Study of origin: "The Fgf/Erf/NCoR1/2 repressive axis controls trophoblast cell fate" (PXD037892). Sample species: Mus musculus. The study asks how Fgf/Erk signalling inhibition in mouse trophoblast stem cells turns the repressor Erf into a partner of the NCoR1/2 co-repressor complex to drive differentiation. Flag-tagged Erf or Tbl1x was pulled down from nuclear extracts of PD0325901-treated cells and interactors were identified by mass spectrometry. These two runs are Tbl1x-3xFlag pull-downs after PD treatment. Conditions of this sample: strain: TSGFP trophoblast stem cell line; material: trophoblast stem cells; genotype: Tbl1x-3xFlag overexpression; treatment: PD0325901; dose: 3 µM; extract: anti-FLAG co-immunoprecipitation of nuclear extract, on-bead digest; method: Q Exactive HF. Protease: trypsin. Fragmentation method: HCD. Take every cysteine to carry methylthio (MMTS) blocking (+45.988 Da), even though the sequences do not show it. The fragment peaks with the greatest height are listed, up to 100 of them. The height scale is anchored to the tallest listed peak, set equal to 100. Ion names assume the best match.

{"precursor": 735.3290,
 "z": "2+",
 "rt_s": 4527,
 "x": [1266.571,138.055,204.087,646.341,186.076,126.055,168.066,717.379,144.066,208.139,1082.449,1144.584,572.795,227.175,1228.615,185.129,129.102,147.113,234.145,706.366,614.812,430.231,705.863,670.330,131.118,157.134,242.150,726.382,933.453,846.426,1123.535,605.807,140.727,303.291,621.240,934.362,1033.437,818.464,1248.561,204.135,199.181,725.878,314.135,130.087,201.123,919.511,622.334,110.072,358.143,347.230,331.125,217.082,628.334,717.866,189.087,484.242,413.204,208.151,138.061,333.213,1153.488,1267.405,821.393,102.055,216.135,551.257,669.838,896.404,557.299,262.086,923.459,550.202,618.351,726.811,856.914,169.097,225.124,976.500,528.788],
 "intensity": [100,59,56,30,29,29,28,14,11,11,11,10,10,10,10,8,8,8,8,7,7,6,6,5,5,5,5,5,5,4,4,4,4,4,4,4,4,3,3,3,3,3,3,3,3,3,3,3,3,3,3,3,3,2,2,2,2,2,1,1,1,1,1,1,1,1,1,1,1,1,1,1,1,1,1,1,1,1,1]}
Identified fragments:
ion	m/z
immonium E	102.055
y1-H2O	129.102
y1-NH3	130.087
oxonium HexNAc fragment	138.055
oxonium HexNAc fragment	144.066
y1	147.113
a2	157.134
oxonium HexNAc-2H2O	168.066
int(AP)	169.097
b2	185.129
oxonium HexNAc-H2O	186.076
int(SE-CO)	189.087
oxonium HexNAc	204.087
y2-H2O	216.135
int(SE)	217.082
y2	234.145
int(PTD)	314.135
y3	333.213
int(PTDV)	413.204
y4-H2O	430.231
b5	550.202
b6	621.240
y6-H2O	628.334
y6	646.341
y7	717.379
y8	846.426
y9	933.453
b9	934.362
b10	1033.437
y10	1082.449
y11	1153.488
Y0	1266.571
Plausible peptides:
* LACSEAPTDVSK plus O-linked sugar of composition HexNAc1 (+203.079 Da), site not determined (confidence 90%)